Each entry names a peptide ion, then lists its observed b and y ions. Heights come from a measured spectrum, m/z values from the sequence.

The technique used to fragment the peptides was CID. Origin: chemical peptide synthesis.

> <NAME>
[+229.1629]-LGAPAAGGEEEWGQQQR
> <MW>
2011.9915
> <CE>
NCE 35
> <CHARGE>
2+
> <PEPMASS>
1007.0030
| m/z | I(rel) | annotation |
| :-: | :-: | :-: |
| 303.178 | 1 | y_2 |
| 343.254 | 12 | b_1 |
| 400.276 | 24 | b_2 |
| 431.236 | 2 | y_3 |
| 471.313 | 44 | b_3 |
| 559.295 | 1 | y_4 |
| 568.366 | 4 | b_4 |
| 616.316 | 11 | y_5 |
| 639.403 | 16 | b_5 |
| 710.440 | 15 | b_6 |
| 767.461 | 9 | b_7 |
| 771.850 | 6 | y_14^2+ |
| 802.395 | 37 | y_6 |
| 824.483 | 4 | b_8 |
| 931.438 | 21 | y_7 |
| 953.525 | 18 | b_9 |
| 1060.481 | 19 | y_8 |
| 1082.568 | 16 | b_10 |
| 1189.523 | 3 | y_9 |
| 1211.611 | 34 | b_11 |
| 1246.545 | 8 | y_10 |
| 1303.566 | 31 | y_11 |
| 1374.603 | 20 | y_12 |
| 1397.690 | 11 | b_12 |
| 1445.640 | 8 | y_13 |
| 1454.711 | 5 | b_13 |
| 1542.693 | 100 | y_14 |
| 1582.770 | 7 | b_14 |
| 1613.730 | 6 | y_15 |
| 1670.752 | 30 | y_16 |
| 1710.828 | 4 | b_15 |
| 1838.887 | 6 | b_16 |
//

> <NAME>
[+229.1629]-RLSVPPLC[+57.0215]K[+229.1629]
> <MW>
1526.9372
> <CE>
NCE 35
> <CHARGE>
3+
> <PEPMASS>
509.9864
| m/z | I(rel) | annotation |
| :-: | :-: | :-: |
| 193.639 | 2 | b_1^2+ |
| 268.657 | 2 | y_2^2+ |
| 293.697 | 9 | b_3^2+ |
| 325.199 | 2 | y_3^2+ |
| 343.232 | 8 | b_4^2+ |
| 373.725 | 17 | y_4^2+ |
| 376.276 | 13 | y_1 |
| 386.271 | 1 | b_1 |
| 391.758 | 41 | b_5^2+ |
| 422.252 | 100 | y_5^2+ |
| 440.284 | 33 | b_6^2+ |
| 496.826 | 24 | b_7^2+ |
| 536.306 | 33 | y_2 |
| 576.842 | 4 | b_8^2+ |
| 586.387 | 17 | b_3 |
| 649.390 | 16 | y_3 |
| 685.456 | 55 | b_4 |
| 746.443 | 27 | y_4 |
| 843.496 | 11 | y_5 |
| 992.645 | 2 | b_7 |
//

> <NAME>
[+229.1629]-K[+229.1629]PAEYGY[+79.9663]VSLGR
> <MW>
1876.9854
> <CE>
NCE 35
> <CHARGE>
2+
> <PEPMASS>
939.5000
| m/z | I(rel) | annotation |
| :-: | :-: | :-: |
| 345.224 | 5 | y_3 |
| 416.192 | 4 | y_7^2+ |
| 432.257 | 5 | y_4 |
| 531.325 | 3 | y_5 |
| 552.826 | 1 | b_6^2+ |
| 587.428 | 95 | b_1 |
| 646.290 | 2 | y_11^2+ |
| 674.341 | 2 | b_7^2+ |
| 684.481 | 4 | b_2 |
| 723.875 | 4 | b_8^2+ |
| 755.518 | 7 | b_3 |
| 767.391 | 2 | b_9^2+ |
| 774.355 | 3 | y_6 |
| 831.376 | 8 | y_7 |
| 852.444 | 9 | b_11^2+ |
| 884.561 | 28 | b_4 |
| 994.439 | 23 | y_8 |
| 1047.624 | 6 | b_5 |
| 1104.645 | 2 | b_6 |
| 1123.482 | 3 | y_9 |
| 1194.519 | 11 | y_10 |
| 1291.572 | 100 | y_11 |
| 1347.675 | 2 | b_7 |
| 1446.743 | 5 | b_8 |
| 1533.776 | 1 | b_9 |
| 1646.859 | 3 | b_10 |
| 1703.881 | 6 | b_11 |
//

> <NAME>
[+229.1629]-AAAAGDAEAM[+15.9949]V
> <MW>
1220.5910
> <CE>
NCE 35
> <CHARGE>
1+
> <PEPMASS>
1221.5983
| m/z | I(rel) | annotation |
| :-: | :-: | :-: |
| 372.244 | 6 | b_2 |
| 443.282 | 12 | b_3 |
| 514.319 | 15 | b_4 |
| 571.340 | 7 | b_5 |
| 686.367 | 100 | b_6 |
| 757.404 | 27 | b_7 |
| 779.324 | 1 | y_8 |
| 850.361 | 2 | y_9 |
| 886.447 | 86 | b_8 |
| 921.398 | 2 | y_10 |
| 957.484 | 80 | b_9 |
| 1104.519 | 33 | b_10 |
//

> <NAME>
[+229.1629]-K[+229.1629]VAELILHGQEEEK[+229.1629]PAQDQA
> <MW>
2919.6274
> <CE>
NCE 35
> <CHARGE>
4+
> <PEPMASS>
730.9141
| m/z | I(rel) | annotation |
| :-: | :-: | :-: |
| 343.752 | 2 | b_2^2+ |
| 443.792 | 3 | b_4^2+ |
| 454.967 | 2 | b_8^3+ |
| 473.974 | 2 | b_9^3+ |
| 500.334 | 4 | b_5^2+ |
| 516.661 | 4 | b_10^3+ |
| 556.876 | 8 | b_6^2+ |
| 558.298 | 2 | y_8^2+ |
| 559.675 | 5 | b_11^3+ |
| 587.428 | 1 | b_1 |
| 602.689 | 9 | b_12^3+ |
| 613.418 | 13 | b_7^2+ |
| 629.289 | 18 | y_6 |
| 641.332 | 5 | y_15^3+ |
| 645.703 | 7 | b_13^3+ |
| 679.027 | 3 | y_16^3+ |
| 681.947 | 9 | b_8^2+ |
| 686.497 | 6 | b_2 |
| 687.341 | 3 | y_10^2+ |
| 710.458 | 7 | b_9^2+ |
| 722.041 | 1 | y_17^3+ |
| 764.789 | 100 | b_14^3+ |
| 774.487 | 3 | b_10^2+ |
| 797.140 | 1 | b_15^3+ |
| 820.819 | 9 | b_16^3+ |
| 839.009 | 3 | b_11^2+ |
| 848.410 | 5 | y_13^2+ |
| 863.505 | 10 | b_17^3+ |
| 886.576 | 1 | b_4 |
| 901.848 | 12 | b_18^3+ |
| 903.530 | 2 | b_12^2+ |
| 968.051 | 2 | b_13^2+ |
| 986.547 | 3 | y_7 |
| 1018.036 | 1 | y_16^2+ |
| 1115.589 | 1 | y_8 |
| 1225.828 | 2 | b_7 |
//

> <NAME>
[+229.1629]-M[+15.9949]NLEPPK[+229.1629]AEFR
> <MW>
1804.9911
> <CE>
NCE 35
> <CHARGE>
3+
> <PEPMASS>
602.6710
| m/z | I(rel) | annotation |
| :-: | :-: | :-: |
| 175.119 | 3 | y_1 |
| 322.187 | 94 | y_2 |
| 377.206 | 5 | b_1 |
| 440.266 | 4 | y_5^2+ |
| 488.793 | 4 | y_6^2+ |
| 491.249 | 9 | b_2 |
| 522.267 | 3 | y_4 |
| 642.873 | 4 | b_7^2+ |
| 658.382 | 10 | y_9^2+ |
| 678.391 | 7 | b_8^2+ |
| 715.404 | 10 | y_10^2+ |
| 733.375 | 78 | b_4 |
| 742.913 | 100 | b_9^2+ |
| 830.428 | 1 | b_5 |
| 976.578 | 2 | y_6 |
| 1073.630 | 4 | y_7 |
//

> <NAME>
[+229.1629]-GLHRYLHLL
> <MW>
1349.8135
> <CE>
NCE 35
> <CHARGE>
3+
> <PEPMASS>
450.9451
| m/z | I(rel) | annotation |
| :-: | :-: | :-: |
| 245.186 | 4 | y_2 |
| 329.700 | 1 | y_5^2+ |
| 347.222 | 1 | b_4^2+ |
| 382.245 | 1 | y_3 |
| 407.750 | 22 | y_6^2+ |
| 485.295 | 4 | b_6^2+ |
| 553.825 | 100 | b_7^2+ |
| 610.367 | 11 | b_8^2+ |
//

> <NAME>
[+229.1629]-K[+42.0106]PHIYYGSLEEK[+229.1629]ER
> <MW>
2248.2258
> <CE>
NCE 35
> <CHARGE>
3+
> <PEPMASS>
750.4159
| m/z | I(rel) | annotation |
| :-: | :-: | :-: |
| 304.162 | 10 | y_2 |
| 317.697 | 8 | b_3^2+ |
| 331.213 | 4 | y_3^2+ |
| 374.239 | 5 | b_4^2+ |
| 395.735 | 4 | y_4^2+ |
| 400.276 | 23 | b_1 |
| 455.771 | 5 | b_5^2+ |
| 497.328 | 1 | b_2 |
| 516.798 | 2 | y_6^2+ |
| 537.303 | 3 | b_6^2+ |
| 560.314 | 4 | y_7^2+ |
| 565.813 | 3 | b_7^2+ |
| 588.825 | 3 | y_8^2+ |
| 609.329 | 2 | b_8^2+ |
| 634.387 | 9 | b_3 |
| 661.419 | 3 | y_3 |
| 665.871 | 4 | b_9^2+ |
| 670.356 | 3 | y_9^2+ |
| 730.393 | 9 | b_10^2+ |
| 790.462 | 4 | y_4 |
| 794.914 | 2 | b_11^2+ |
| 808.430 | 9 | y_11^2+ |
| 876.960 | 5 | y_12^2+ |
| 910.535 | 2 | b_5 |
| 919.505 | 4 | y_5 |
| 925.486 | 100 | y_13^2+ |
| 973.543 | 3 | b_12^2+ |
| 1032.589 | 2 | y_6 |
| 1038.064 | 16 | b_13^2+ |
| 1119.621 | 2 | y_7 |
| 1176.642 | 7 | y_8 |
| 1339.706 | 4 | y_9 |
| 1459.778 | 2 | b_10 |
| 1502.769 | 5 | y_10 |
| 1588.821 | 1 | b_11 |
| 1615.853 | 2 | y_11 |
//

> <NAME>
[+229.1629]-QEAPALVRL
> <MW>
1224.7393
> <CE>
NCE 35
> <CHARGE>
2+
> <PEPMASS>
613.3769
| m/z | I(rel) | annotation |
| :-: | :-: | :-: |
| 288.203 | 3 | y_2 |
| 358.229 | 19 | b_1 |
| 370.245 | 4 | y_7^2+ |
| 387.271 | 3 | y_3 |
| 487.271 | 50 | b_2 |
| 500.355 | 7 | y_4 |
| 547.830 | 100 | b_8^2+ |
| 558.308 | 40 | b_3 |
| 571.393 | 3 | y_5 |
| 655.361 | 2 | b_4 |
| 668.445 | 27 | y_6 |
| 726.398 | 30 | b_5 |
| 739.482 | 57 | y_7 |
| 839.482 | 37 | b_6 |
| 868.525 | 30 | y_8 |
| 938.551 | 22 | b_7 |
//

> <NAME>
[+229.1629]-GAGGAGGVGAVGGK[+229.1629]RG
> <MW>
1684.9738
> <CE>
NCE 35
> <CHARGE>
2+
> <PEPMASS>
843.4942
| m/z | I(rel) | annotation |
| :-: | :-: | :-: |
| 287.192 | 11 | b_1 |
| 358.229 | 17 | b_2 |
| 415.250 | 14 | b_3 |
| 465.788 | 2 | y_8^2+ |
| 472.272 | 30 | b_4 |
| 515.322 | 22 | y_9^2+ |
| 543.309 | 30 | b_5 |
| 543.833 | 4 | y_10^2+ |
| 572.343 | 8 | y_11^2+ |
| 589.398 | 3 | y_3 |
| 600.330 | 19 | b_6 |
| 607.862 | 2 | y_12^2+ |
| 636.373 | 7 | y_13^2+ |
| 646.420 | 11 | y_4 |
| 657.352 | 43 | b_7 |
| 664.883 | 10 | y_14^2+ |
| 700.402 | 17 | y_15^2+ |
| 703.441 | 44 | y_5 |
| 727.928 | 18 | b_14^2+ |
| 756.420 | 64 | b_8 |
| 802.510 | 25 | y_6 |
| 805.978 | 100 | b_15^2+ |
| 813.442 | 53 | b_9 |
| 873.547 | 13 | y_7 |
| 884.479 | 41 | b_10 |
| 930.568 | 60 | y_8 |
| 983.547 | 34 | b_11 |
| 1029.637 | 15 | y_9 |
| 1040.569 | 12 | b_12 |
| 1086.658 | 20 | y_10 |
| 1097.590 | 5 | b_13 |
| 1143.680 | 43 | y_11 |
| 1214.717 | 14 | y_12 |
| 1271.738 | 14 | y_13 |
| 1328.760 | 31 | y_14 |
| 1399.797 | 14 | y_15 |
| 1454.848 | 5 | b_14 |
//

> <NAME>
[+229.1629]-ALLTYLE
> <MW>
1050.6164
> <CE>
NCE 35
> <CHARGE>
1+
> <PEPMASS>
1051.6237
| m/z | I(rel) | annotation |
| :-: | :-: | :-: |
| 301.207 | 16 | b_1 |
| 414.291 | 63 | b_2 |
| 525.255 | 29 | y_4 |
| 527.375 | 89 | b_3 |
| 628.423 | 100 | b_4 |
| 791.486 | 71 | b_5 |
| 904.570 | 58 | b_6 |
//